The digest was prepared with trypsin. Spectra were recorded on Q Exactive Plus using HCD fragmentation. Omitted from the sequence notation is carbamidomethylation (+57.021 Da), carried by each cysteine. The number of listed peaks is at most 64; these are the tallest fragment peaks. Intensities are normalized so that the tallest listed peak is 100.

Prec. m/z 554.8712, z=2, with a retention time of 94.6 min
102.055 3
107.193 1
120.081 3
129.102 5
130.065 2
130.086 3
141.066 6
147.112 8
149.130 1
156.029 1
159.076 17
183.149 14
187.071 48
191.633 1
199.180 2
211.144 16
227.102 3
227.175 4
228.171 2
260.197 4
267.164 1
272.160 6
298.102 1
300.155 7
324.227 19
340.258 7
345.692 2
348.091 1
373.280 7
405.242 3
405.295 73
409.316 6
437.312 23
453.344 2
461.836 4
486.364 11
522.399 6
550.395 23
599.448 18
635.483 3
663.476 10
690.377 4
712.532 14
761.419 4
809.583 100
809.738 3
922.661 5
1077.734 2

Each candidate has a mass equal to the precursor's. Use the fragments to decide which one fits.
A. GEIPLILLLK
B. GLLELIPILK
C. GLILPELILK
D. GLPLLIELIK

GEIPLILLLK, candidate A. b and y ions with a match: 12 for A, 3 for B, 4 for C and 3 for D.

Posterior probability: 99%
Peak identities:
  809.583 y7
  405.295 y7^2
  187.071 b2
  550.395 PLILL internal
  437.312 IPLI internal
  324.227 IPL internal
  599.448 y5
  159.076 a2
  211.144 IP internal
  712.532 y6
  183.149 IP-CO internal
  486.364 y4
  663.476 PLILLL internal
  147.112 y1
  373.280 y3
  340.258 LIL internal
  300.155 b3
  272.160 a3
  922.661 y8
  129.102 y1-H2O
  260.197 y2
  227.175 LI internal
  461.836 y8^2
  102.055 imm. E
  130.086 y1-NH3
  453.344 LILL internal
  199.180 LI-CO internal